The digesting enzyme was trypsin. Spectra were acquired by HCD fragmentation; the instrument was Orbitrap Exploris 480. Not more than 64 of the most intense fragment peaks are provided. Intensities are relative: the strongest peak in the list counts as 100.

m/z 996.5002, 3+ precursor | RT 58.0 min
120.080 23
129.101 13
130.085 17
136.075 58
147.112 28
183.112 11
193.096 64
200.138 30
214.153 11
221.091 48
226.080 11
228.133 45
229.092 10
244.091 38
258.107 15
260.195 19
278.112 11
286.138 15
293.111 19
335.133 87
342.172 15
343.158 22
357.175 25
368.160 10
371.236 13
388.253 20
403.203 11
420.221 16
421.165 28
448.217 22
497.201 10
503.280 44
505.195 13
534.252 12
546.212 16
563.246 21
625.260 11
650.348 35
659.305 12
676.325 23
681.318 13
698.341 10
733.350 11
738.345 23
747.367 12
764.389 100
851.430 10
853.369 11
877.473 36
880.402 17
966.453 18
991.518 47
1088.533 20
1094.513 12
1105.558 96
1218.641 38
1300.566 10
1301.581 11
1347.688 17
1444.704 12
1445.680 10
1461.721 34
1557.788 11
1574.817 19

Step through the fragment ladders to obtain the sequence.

Precursor m/z 996.5002, charge 3+, neutral mass 2986.479 Da.

The y series goes from the C-terminus, and its starting value is water plus a proton (19.018):
y1 147.112: +128.094 = K
y2 260.195: +113.083 = L/I
y3 388.253: +128.058 = Q
y4 503.280: +115.027 = D
y5 650.348: +147.068 = F
y6 764.389: +114.041 = N
y7 877.473: +113.084 = L/I
y8 991.518: +114.045 = N
y9 1105.558: +114.040 = N
y10 1218.641: +113.083 = L/I
y11 1347.688: +129.047 = E
y12 1461.721: +114.033 = N
y13 1574.817: +113.096 = L/I
Gap from the last y ion to MH+: 1412.67 = residues left unassigned

Beginning at a proton (1.007), read the b ions from the N-terminus:
b2 221.091: +220.084 = a gap (could be G + Y, in either order)
b3 335.133: +114.042 = N
b4 448.217: +113.084 = L/I
b5 563.246: +115.029 = D
b6 676.325: +113.079 = L/I
b7 733.350: +57.025 = G
b 1300.566: +567.216 = residues left unassigned

The complement of y 1574.817 lies 113.11 from b 1300.566: L/I

Combined: (220.084 Da)NLDLG(567.216 Da)LLNELNNLNFDQLK. These steps give only the mass of each gap. Read L as L or I.

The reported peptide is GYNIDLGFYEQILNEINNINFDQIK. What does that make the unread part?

220.084 Da is GY, whose residues add up to 220.085.
567.216 Da is FYEQ, whose residues add up to 567.233.
Peptide mass: 2986.471 Da (calculated).

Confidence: 90%
Assigned peaks: y6 = 764.39, y9 = 1105.56, b3 = 335.13, a2 = 193.10, immonium Y = 136.08, b2 = 221.09, y8 = 991.52, int NI = 228.13, y4 = 503.28, y10 = 1218.64, int NE = 244.09, y7 = 877.47, y5 = 650.35, y12 = 1461.72, int NI-CO = 200.14, y1 = 147.11, int LNE = 357.18, immonium F = 120.08, b6 = 676.33, int NID = 343.16, b4 = 448.22, b5 = 563.25, y9-NH3 = 1088.53, y3 = 388.25, y13 = 1574.82, y2 = 260.20, int YE = 293.11, y11 = 1347.69, y1-NH3 = 130.09, a4 = 420.22, b5-NH3 = 546.21, int DLG = 286.14, int EQ = 258.11, int INN = 342.17, y1-H2O = 129.10, y12-NH3 = 1444.70, int YEQI = 534.25, y6-NH3 = 747.37, b6-NH3 = 659.31, b7 = 733.35, int YN = 278.11, int NE-H2O = 226.08, y13-NH3 = 1557.79, int NN = 229.09, int GFY = 368.16, b11 = 1300.57, int GFYE = 497.20